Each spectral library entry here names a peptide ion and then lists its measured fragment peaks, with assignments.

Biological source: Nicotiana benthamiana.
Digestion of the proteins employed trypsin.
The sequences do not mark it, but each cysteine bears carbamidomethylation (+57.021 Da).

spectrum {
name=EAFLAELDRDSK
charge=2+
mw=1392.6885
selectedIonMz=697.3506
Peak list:
(348.160,12) "b3+"
(486.257,5)
(487.257,5) "y4-H2O+"
(505.278,9) "y4+"
(514.229,7)
(514.262,16) "b5-H2O+"
(583.302,2)
(632.825,9) "y11++"
(641.206,4)
(645.358,3)
(662.325,2)
(688.346,18) "precursor-H2O++"
(702.338,6)
(711.389,4)
(733.389,23) "y6+"
(757.409,4)
(787.339,2)
(820.399,5)
(862.422,13) "y7+"
(899.385,4)
(915.481,4)
(918.445,7)
(933.473,26) "y8+"
(934.466,27)
(1029.525,7) "y9-NH3+"
(1046.538,5) "y9+"
(1047.556,4)
(1193.623,8) "y10+"
(1214.528,7)
(1393.697,100) "precursor+"
}
Assignment confidence: confident